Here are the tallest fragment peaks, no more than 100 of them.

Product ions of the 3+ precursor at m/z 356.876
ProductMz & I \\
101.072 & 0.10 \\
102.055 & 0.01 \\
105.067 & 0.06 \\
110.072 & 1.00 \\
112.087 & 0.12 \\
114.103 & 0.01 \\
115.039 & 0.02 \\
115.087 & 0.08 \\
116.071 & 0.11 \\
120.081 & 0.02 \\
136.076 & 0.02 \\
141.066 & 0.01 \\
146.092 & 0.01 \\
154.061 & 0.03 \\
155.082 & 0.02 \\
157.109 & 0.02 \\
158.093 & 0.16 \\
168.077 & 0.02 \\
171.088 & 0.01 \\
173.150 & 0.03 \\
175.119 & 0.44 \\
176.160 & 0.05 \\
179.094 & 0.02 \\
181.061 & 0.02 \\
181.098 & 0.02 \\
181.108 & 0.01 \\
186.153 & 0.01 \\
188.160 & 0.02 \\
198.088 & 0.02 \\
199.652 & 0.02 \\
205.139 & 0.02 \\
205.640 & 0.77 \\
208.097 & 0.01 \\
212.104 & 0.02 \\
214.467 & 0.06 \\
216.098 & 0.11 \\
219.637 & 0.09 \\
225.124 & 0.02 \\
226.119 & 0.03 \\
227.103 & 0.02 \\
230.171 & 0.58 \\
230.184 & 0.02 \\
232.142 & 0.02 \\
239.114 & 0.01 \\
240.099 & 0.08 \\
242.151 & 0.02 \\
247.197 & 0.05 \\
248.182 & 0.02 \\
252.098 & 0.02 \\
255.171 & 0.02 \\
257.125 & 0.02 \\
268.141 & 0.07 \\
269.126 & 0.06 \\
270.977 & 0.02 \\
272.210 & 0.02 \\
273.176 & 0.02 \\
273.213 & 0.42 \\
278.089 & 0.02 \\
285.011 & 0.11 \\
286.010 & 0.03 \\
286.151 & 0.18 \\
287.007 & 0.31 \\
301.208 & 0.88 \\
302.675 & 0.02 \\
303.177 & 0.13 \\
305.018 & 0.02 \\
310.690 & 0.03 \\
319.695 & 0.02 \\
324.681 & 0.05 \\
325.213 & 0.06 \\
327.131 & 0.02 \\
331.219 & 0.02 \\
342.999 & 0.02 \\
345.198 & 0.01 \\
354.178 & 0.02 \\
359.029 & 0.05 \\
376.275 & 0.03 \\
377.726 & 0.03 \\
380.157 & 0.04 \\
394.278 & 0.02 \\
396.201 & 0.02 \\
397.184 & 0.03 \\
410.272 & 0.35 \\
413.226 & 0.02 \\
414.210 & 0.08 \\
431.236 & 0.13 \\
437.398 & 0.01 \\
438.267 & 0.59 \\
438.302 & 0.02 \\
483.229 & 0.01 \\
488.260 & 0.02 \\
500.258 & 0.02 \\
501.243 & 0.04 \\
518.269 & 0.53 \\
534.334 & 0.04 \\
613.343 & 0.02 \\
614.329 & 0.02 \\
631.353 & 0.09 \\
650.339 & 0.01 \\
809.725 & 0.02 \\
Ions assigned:
* 110.072 = H immonium
* 301.208 = b(1)
* 438.267 = b(2)
* 230.171 = cleaved tag
* 518.269 = y(4)
* 175.119 = y(1)
* 273.213 = a(1)
* 410.272 = a(2)
* 286.151 = y(2)-NH3
* 158.093 = y(1)-NH3
* 303.177 = y(2)
* 431.236 = y(3)
* 112.087 = R-NH3 immonium
* 216.098 = internal SQ
* 101.072 = Q immonium
* 631.353 = y(5)
* 219.637 = b(2)++
* 414.210 = y(3)-NH3
* 501.243 = y(4)-NH3
* 310.690 = b(4)-H2O++
* 613.343 = y(5)-H2O
* 500.258 = y(4)-H2O
* 413.226 = y(3)-H2O
* 157.109 = y(1)-H2O
* 257.125 = internal QQ
* 319.695 = b(4)++
* 614.329 = y(5)-NH3
* 198.088 = internal SQ-H2O
Matches:
  [TMT6plex]-AHLSQQR (99%)
Mods: a TMT 6/10/11-plex tag on the N-terminus; Theoretical neutral mass: 1067.6039 Da; Bond coverage: 6 of 6; Observed mass: 1067.606 Da; Stretches of unproven order: none

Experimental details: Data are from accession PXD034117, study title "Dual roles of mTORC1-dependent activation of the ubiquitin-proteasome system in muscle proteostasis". Organism of origin: Mus musculus. Sample details: material: skeletal muscle. For digestion, trypsin was used. Instrument of acquisition: Q Exactive HF.